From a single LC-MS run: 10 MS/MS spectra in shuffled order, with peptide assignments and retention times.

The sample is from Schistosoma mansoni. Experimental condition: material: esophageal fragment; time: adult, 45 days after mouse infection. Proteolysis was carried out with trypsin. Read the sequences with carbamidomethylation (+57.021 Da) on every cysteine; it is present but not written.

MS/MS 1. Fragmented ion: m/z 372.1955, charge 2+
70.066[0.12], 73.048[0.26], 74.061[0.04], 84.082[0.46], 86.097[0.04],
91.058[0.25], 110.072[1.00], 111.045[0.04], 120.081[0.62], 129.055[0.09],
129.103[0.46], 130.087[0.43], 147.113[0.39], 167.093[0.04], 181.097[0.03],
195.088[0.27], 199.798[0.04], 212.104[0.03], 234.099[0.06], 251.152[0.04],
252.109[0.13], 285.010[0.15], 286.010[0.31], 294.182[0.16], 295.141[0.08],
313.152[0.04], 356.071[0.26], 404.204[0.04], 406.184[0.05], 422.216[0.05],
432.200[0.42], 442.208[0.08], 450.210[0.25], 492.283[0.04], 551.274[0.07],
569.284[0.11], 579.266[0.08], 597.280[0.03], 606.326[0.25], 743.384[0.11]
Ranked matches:
- HGGPTFK | 99%
Explained peaks:
y_1 147.113
y_2 294.182
y_4 492.283
y_6 606.326
b_2 195.088
b_3 252.109
b_5 450.210
b_6 597.280
y_1-H2O 129.103
y_1-NH3 130.087
b_3-H2O 234.099
b_5-H2O 432.200
b_6-H2O 579.266
a_2 167.093
a_5 422.216
a_6 569.284
precursor 743.384
internal-GGP 212.104
internal-GGPT 313.152
imm(P) 70.066
imm(T) 74.061
imm(K-NH3) 84.082
imm(H) 110.072
imm(F) 120.081
tR = 16.9 min

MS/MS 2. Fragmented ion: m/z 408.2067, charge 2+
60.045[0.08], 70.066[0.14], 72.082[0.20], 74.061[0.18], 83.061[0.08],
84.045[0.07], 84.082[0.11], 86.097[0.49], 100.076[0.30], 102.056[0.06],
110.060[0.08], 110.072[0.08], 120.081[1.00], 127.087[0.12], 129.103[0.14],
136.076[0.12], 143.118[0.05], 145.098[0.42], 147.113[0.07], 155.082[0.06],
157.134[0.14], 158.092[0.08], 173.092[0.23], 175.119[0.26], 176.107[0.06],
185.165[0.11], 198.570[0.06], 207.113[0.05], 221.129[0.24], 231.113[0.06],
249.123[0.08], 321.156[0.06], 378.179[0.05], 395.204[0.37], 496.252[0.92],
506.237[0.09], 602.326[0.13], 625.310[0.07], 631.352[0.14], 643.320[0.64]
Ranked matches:
- ATFTGYR | 99%
Explained peaks:
y_1 175.119
y_3 395.204
y_4 496.252
y_5 643.320
b_2 173.092
y_1-NH3 158.092
y_2-NH3 321.156
y_3-NH3 378.179
y_5-H2O 625.310
b_2-H2O 155.082
a_2 145.098
internal-TF-CO 221.129
internal-TF-H2O 231.113
internal-TF 249.123
imm(T) 74.061
imm(F) 120.081
imm(Y) 136.076
tR = 27.8 min

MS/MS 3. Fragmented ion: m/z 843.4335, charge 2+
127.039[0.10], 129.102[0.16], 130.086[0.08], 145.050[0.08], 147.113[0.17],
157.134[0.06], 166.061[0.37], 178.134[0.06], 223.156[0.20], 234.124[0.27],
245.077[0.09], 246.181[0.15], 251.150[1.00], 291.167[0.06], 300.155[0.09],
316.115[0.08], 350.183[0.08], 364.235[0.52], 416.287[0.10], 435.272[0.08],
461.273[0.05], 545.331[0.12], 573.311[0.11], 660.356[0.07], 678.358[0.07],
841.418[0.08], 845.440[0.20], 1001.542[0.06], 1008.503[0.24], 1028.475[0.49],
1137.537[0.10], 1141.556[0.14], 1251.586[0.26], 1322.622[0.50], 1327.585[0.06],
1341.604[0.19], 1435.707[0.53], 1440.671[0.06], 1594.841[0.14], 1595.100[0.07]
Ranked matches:
- IHLANEYGQDEAVVK | 99%
Explained peaks:
y_1 147.113
y_2 246.181
y_4 416.287
y_5 545.331
y_6 660.356
y_8 845.440
y_9 1008.503
y_10 1137.537
y_11 1251.586
y_12 1322.622
y_13 1435.707
b_2 251.150
b_3 364.235
b_4 435.272
b_6 678.358
b_7 841.418
b_12 1341.604
b_13 1440.671
y_1-H2O 129.102
y_1-NH3 130.086
a_2 223.156
internal-DE 245.077
internal-EAV 300.155
internal-DEA 316.115
tR = 36.9 min

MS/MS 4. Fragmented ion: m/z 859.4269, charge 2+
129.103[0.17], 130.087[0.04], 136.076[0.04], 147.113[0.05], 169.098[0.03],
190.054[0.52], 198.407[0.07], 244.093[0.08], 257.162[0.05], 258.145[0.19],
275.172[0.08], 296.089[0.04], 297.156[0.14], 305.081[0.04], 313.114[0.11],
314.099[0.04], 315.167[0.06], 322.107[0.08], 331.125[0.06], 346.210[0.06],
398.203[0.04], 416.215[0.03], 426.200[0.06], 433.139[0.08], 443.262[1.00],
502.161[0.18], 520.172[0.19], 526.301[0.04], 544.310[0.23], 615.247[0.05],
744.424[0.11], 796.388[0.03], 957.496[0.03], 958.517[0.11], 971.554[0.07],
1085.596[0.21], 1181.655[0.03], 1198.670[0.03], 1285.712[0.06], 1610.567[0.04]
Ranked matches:
- [Acetyl]-M[Oxidation]DQSLNLNSLTPAQK | 99%
Explained peaks:
y_1 147.113
y_2 275.172
y_3 346.210
y_4 443.262
y_5 544.310
y_7 744.424
y_9 971.554
y_10 1085.596
y_11 1198.670
y_12 1285.712
b_1 190.054
b_2 305.081
b_3 433.139
b_4 520.172
y_1-H2O 129.103
y_1-NH3 130.087
y_2-H2O 257.162
y_2-NH3 258.145
y_5-H2O 526.301
y_11-NH3 1181.655
b_4-H2O 502.161
b_5-H2O 615.247
b_7-CH4SO 796.388
internal-PA 169.098
internal-DQ 244.093
internal-PAQ 297.156
internal-DQS-H2O 313.114
internal-SLN 315.167
internal-DQS 331.125
internal-TPAQ 398.203
internal-NSLT 416.215
tR = 57.9 min

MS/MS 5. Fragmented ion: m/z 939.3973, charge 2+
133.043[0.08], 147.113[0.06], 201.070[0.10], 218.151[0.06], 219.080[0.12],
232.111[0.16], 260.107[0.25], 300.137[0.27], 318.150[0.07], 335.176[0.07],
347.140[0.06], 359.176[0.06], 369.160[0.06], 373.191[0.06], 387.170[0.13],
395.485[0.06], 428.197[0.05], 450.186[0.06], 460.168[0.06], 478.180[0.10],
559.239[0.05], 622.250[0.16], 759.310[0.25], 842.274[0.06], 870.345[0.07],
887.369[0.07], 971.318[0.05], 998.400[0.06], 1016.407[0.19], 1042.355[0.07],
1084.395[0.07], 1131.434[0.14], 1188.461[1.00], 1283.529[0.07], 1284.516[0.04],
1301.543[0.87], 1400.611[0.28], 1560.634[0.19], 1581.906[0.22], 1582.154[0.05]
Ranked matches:
- MSVCVLGDEQHCDEAK | 99%
Explained peaks:
y_1 147.113
y_2 218.151
y_5 622.250
y_6 759.310
y_7 887.369
y_8 1016.407
y_9 1131.434
y_10 1188.461
y_11 1301.543
y_12 1400.611
y_13 1560.634
b_2 219.080
b_3 318.150
b_4 478.180
y_7-NH3 870.345
y_8-H2O 998.400
y_11-H2O 1283.529
y_11-NH3 1284.516
b_2-H2O 201.070
b_3-H2O 300.137
b_4-H2O 460.168
b_5-H2O 559.239
a_4 450.186
internal-VC-CO 232.111
internal-VC 260.107
internal-SVC 347.140
internal-VCV 359.176
internal-CVL 373.191
imm(C(cam)) 133.043
tR = 36.0 min

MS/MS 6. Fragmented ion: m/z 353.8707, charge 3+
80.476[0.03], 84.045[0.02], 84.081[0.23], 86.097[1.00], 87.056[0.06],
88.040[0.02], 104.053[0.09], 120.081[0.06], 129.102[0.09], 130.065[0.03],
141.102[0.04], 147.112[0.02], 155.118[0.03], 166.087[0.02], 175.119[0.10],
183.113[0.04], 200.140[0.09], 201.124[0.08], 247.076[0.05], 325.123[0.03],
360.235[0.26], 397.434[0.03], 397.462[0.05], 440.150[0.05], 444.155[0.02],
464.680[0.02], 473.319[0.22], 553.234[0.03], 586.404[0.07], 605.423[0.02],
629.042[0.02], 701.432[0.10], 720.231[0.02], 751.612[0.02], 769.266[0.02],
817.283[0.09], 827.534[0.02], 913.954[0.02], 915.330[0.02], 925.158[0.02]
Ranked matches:
- NLMDILGKR | 98%
Explained peaks:
y_1 175.119
y_3 360.235
y_4 473.319
y_5 586.404
y_6 701.432
a_1 87.056
a_2 200.140
internal-MD 247.076
imm(K-NH3) 84.081
imm(L/I) 86.097
imm(D) 88.040
imm(M) 104.053
tR = 51.1 min

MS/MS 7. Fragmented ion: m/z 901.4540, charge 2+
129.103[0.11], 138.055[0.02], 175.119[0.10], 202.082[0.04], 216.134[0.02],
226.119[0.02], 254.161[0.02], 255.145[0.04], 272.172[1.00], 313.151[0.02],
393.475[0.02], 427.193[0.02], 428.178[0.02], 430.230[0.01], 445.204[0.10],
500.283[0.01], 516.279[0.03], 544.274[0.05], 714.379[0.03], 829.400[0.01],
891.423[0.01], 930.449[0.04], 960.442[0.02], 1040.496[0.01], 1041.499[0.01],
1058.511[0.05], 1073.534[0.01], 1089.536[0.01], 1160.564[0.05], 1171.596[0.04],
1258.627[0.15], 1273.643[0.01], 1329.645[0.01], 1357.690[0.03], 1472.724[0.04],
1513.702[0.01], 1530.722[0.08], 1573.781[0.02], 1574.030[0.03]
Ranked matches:
- NSKDVSIQTDVDLDPR | 99%
Explained peaks:
y_1 175.119
y_2 272.172
y_4 500.283
y_6 714.379
y_7 829.400
y_8 930.449
y_9 1058.511
y_10 1171.596
y_11 1258.627
y_12 1357.690
y_13 1472.724
b_2 202.082
b_4 445.204
b_5 544.274
b_14 1530.722
y_2-H2O 254.161
y_2-NH3 255.145
y_9-H2O 1040.496
b_3-NH3 313.151
b_4-H2O 427.193
b_4-NH3 428.178
b_14-NH3 1513.702
a_5 516.279
internal-SK 216.134
internal-SKDV 430.230
y_9-H2O 13C 1041.499
tR = 40.2 min

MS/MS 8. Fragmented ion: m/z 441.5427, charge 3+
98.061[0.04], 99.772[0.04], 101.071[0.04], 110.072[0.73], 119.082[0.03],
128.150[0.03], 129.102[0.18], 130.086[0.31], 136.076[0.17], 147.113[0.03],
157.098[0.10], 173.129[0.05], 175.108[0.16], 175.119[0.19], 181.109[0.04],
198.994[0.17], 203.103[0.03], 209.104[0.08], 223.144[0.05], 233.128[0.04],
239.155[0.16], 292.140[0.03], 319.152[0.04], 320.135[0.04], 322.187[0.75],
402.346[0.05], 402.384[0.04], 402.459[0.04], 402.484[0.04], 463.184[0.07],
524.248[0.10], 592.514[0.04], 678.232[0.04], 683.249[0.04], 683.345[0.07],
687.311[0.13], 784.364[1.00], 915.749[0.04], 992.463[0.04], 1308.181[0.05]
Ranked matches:
- TTQAHPYSDFR | 99%
Explained peaks:
y_1 175.119
y_2 322.187
y_4 524.248
y_5 687.311
y_6 784.364
y_8 992.463
b_2 203.103
a_2 175.108
internal-AH-CO 181.109
internal-AH 209.104
internal-PYSD 463.184
imm(Q) 101.071
imm(H) 110.072
imm(Y) 136.076
tR = 26.2 min

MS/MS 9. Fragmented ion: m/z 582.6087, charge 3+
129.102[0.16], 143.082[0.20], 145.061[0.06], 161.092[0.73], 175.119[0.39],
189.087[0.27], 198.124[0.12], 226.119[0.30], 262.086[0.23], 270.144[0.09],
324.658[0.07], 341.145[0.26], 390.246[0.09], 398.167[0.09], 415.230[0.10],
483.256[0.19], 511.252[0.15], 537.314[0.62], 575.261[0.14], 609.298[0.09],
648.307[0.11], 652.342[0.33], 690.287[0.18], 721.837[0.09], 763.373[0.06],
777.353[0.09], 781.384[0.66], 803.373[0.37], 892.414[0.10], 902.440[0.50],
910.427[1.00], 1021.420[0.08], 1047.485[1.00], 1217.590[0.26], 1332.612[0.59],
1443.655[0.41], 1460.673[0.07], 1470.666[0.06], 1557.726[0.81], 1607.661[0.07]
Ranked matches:
- TSPQDGLHEEDFSKR | 99%
Explained peaks:
y_1 175.119
y_3 390.246
y_4 537.314
y_5 652.342
y_6 781.384
y_7 910.427
y_8 1047.485
y_10 1217.590
y_10++ 609.298
y_11 1332.612
y_12 1460.673
y_13 1557.726
b_2 189.087
y_6-H2O 763.373
y_7-H2O 892.414
y_12-NH3 1443.655
y_12-H2O++ 721.837
b_14-H2O++ 777.353
a_2 161.092
internal-PQ-CO 198.124
internal-PQ 226.119
internal-PQD 341.145
internal-PQDG 398.167
internal-PQDGL 511.252
internal-PQDGLH 648.307
tR = 28.1 min

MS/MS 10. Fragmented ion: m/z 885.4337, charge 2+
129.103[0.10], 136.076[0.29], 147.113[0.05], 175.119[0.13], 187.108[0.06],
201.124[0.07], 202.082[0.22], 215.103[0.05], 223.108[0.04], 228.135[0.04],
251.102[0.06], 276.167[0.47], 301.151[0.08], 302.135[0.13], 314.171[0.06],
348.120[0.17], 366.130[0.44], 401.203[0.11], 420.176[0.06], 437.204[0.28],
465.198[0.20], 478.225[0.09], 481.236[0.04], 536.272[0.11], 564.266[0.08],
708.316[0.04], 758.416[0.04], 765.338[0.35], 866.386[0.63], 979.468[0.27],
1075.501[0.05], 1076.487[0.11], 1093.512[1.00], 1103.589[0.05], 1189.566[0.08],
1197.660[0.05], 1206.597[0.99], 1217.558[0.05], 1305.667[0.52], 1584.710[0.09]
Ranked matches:
- YSDVVINLTGTESDTR | 99%
Explained peaks:
y_1 175.119
y_2 276.167
y_4 478.225
y_6 708.316
y_7 765.338
y_8 866.386
y_9 979.468
y_10 1093.512
y_11 1206.597
y_12 1305.667
b_2 251.102
b_3 366.130
b_4 465.198
b_5 564.266
y_9-H2O++ 481.236
y_10-H2O 1075.501
y_10-NH3 1076.487
y_11-NH3 1189.566
b_3-H2O 348.120
a_2 223.108
a_4 437.204
a_5 536.272
internal-DV-CO 187.108
internal-DV 215.103
internal-IN 228.135
internal-SDV 302.135
internal-DVV 314.171
internal-SDVV 401.203
imm(Y) 136.076
tR = 51.9 min